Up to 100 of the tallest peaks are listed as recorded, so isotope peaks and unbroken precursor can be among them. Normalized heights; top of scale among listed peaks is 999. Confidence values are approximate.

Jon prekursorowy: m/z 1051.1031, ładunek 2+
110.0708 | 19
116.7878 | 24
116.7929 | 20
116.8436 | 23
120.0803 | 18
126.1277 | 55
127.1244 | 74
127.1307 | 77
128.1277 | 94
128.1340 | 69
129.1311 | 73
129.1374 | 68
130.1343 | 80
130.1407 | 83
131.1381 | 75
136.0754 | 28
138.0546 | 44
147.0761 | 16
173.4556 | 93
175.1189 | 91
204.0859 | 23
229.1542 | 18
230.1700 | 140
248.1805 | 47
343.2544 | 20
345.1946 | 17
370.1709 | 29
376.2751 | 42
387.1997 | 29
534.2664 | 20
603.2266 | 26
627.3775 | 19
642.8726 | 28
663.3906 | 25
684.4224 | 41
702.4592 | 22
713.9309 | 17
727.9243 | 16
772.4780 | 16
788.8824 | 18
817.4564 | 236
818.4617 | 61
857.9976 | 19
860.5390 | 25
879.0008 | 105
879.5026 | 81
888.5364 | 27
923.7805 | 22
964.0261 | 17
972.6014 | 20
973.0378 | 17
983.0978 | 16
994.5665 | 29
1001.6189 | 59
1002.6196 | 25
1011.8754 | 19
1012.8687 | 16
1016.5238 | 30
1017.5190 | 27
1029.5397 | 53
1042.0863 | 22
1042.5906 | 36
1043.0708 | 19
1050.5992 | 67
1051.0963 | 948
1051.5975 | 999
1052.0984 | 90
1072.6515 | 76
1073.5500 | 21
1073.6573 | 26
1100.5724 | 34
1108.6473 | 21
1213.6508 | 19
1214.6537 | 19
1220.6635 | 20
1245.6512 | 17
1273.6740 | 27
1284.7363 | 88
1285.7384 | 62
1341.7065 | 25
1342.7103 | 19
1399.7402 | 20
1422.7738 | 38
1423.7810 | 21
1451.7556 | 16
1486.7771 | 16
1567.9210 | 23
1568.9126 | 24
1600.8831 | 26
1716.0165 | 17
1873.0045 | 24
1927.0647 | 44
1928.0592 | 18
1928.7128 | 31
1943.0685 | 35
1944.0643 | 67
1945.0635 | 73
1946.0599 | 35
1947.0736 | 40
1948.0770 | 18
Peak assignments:
ion	m/z
y1 +R	175.1189
y3 +PD	387.1997
y4 +F	534.2664
y7 +GLI	817.4564
y9 +PD	1029.5397
y10 +A	1100.5724
y11 +L	1213.6508
y12 +W	1399.7402
y13++ +K[+229.1629]	879.0008
b1 +[+229.1629]-D	345.1946
b2 +K[+229.1629]	702.4592
b3 +W	888.5364
b4 +L	1001.6189
b5 +A	1072.6515
b7 +PD	1284.7363
b7++	642.8726
b9++ +GL	727.9243
b10 +I	1567.9210
b11++ +F	857.9976
b13 +PD	1927.0647
b13++	964.0261
y3-NH3	370.1709
a3	860.5390
precursor-H2O++	1042.0863
precursor-NH3++	1042.5906
precursor++	1051.0963
immonium F	120.0803
cleaved tag	230.1700
reporter	126.1277
reporter	127.1244
reporter	127.1307
reporter	128.1277
reporter	128.1340
reporter	129.1311
reporter	129.1374
reporter	130.1343
reporter	130.1407
reporter	131.1381
y7 isotope	818.4617
y13++ isotope	879.5026
b4 isotope	1002.6196
precursor++ isotope	1051.5975
precursor++ 2nd isotope	1052.0984
b5 isotope	1073.6573
y11 isotope	1214.6537
b7 isotope	1285.7384
b10 isotope	1568.9126
b13 isotope	1928.0592
Rank 1: [+229.1629]-DK[+229.1629]WLAPDGLIFPDR, probability 0.90
PTMs: a TMT 6/10/11-plex tag on the N-terminus and a TMT 6/10/11-plex tag on K2; Calculated monoisotopic mass: 2100.1774 Da; Intensity explained: 75%; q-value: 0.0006; From protein: Protein arginine N-methyltransferase 1 (PRMT1, Q99873); Position in protein: 182-195; Taxon: Homo sapiens

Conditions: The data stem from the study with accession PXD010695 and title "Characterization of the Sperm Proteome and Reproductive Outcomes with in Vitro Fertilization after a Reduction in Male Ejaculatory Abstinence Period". Derived from Homo sapiens. Sample details: material: sperm from semen; clinical group: normal. Digestion was done with trypsin. Fragmentation by HCD; spectra measured on Orbitrap Fusion.